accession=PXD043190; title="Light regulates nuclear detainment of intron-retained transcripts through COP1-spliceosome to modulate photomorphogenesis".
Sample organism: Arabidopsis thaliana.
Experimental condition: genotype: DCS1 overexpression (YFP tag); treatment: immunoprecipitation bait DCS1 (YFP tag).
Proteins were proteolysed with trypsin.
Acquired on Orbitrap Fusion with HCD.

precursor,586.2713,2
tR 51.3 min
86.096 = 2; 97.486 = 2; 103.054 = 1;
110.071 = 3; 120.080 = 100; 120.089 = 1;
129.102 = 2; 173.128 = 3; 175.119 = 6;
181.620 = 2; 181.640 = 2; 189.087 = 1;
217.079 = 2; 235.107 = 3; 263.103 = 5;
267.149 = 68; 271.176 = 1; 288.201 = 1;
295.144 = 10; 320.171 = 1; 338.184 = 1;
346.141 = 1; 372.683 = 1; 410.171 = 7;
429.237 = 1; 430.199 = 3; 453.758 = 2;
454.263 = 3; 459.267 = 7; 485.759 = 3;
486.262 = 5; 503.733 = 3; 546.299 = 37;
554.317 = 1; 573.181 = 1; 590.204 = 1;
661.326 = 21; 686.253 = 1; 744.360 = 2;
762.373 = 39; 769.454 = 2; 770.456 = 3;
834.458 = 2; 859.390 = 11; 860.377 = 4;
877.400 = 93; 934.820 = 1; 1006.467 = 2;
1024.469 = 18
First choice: FFDTDSGNIR [99%]
Formula: C51H74N14O18
Precursor error: -2.1 ppm
Share of listed intensity explained: 90%
Bonds covered: 8 of 9
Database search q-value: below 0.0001
Neutral mass: 1170.528 Da
Order not fixed by the main ion series: G7-N8
Peak labels:
175.119 → y1
288.201 → y2
459.267 → y4
546.299 → y5
661.326 → y6
762.373 → y7
877.400 → y8
1024.469 → y9
295.144 → b2
410.171 → b3
271.176 → y2-NH3
744.360 → y7-H2O
372.683 → y7-H2O(2+)
859.390 → y8-H2O
860.377 → y8-NH3
430.199 → y8-H2O(2+)
1006.467 → y9-H2O
503.733 → y9-H2O(2+)
267.149 → a2
235.107 → int(FD-CO)
263.103 → int(FD)
86.096 → imm L/I
120.080 → imm F